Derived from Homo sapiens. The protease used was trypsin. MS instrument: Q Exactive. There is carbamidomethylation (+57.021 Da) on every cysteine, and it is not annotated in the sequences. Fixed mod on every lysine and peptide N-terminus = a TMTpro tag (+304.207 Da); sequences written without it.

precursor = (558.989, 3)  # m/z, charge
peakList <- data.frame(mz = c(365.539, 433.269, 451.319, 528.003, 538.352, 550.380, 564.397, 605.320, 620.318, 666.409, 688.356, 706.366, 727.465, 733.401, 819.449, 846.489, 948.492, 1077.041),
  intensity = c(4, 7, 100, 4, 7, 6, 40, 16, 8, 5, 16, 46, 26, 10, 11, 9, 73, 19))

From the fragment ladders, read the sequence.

Neutral mass 1673.945 Da (precursor m/z 558.989, 3+).

Beginning at water plus a proton (19.018), read the y ions from the C-terminus:
y1 451.319: +432.301 = K(+304.21)
y2 564.397: +113.078 = L/I
y3 727.465: +163.068 = Y
Going from the last y ion to the whole peptide (MH+): 947.49 = a gap (residues unknown)

Take a proton (1.007) as the start and read the b series from the N-terminus:
b1 433.269: +432.262 = Q with the terminal +304.21
b3 605.320: +172.051 = a gap that could be D + G
b4 706.366: +101.046 = T
b5 819.449: +113.083 = L/I
b6 948.492: +129.043 = E
Last b ion to whole peptide (MH+, less water): 708.45 = a gap (residues unknown)

The steps fix Q{172.051}TLEYLK, where a mass stands for residues that they leave open. Mass does not tell L from I, so L stands for either.

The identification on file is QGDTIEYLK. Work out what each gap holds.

GD weighs 172.048, for the gap of 172.051.
Its calculated mass is 1673.949 Da, and the precursor gives 1673.945.

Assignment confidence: confident
Annotated peaks:
451.319  y1
948.492  b6
706.366  b4
564.397  y2
727.465  y3
688.356  b4-H2O
605.320  b3
819.449  b5
433.269  b1
Another precursor seems to contribute: EDALLYQSK, 3+, precursor 558.99. Ions: y2 538.352, b3 620.318, y3 666.409, b4 733.401, b5 846.489